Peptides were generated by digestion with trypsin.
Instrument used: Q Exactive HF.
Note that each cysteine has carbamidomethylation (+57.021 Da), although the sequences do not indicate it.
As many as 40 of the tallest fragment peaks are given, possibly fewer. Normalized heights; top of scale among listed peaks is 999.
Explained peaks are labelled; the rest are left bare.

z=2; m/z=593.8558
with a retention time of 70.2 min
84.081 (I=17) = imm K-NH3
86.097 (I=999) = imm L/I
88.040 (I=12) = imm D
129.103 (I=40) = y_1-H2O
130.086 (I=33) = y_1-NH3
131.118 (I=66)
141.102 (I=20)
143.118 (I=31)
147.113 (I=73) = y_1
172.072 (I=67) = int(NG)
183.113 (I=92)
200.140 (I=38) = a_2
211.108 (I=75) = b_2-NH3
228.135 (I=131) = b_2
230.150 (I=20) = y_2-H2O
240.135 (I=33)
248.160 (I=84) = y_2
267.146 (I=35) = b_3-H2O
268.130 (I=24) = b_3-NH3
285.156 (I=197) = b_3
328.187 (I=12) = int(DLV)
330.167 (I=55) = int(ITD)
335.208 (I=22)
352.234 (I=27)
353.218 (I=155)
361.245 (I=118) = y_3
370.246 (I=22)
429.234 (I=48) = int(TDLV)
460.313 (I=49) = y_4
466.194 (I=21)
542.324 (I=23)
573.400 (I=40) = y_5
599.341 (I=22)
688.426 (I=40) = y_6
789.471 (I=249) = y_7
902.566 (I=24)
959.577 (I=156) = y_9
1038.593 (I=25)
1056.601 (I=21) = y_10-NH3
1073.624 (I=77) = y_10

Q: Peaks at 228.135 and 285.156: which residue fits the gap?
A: Gap 57.021: glycine (G), residue mass 57.021.

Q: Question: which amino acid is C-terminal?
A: Lysine (K)

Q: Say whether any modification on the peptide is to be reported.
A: No modification to report.

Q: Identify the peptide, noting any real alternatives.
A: INGITDLVLTK (very strong)

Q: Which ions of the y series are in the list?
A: y1, y2, y3, y4, y5, y6, y7, y9 and y10.

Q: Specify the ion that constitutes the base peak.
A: The signal at m/z 86.097 is annotated imm L/I: the immonium ion of leucine or isoleucine.

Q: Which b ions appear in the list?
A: b2 and b3.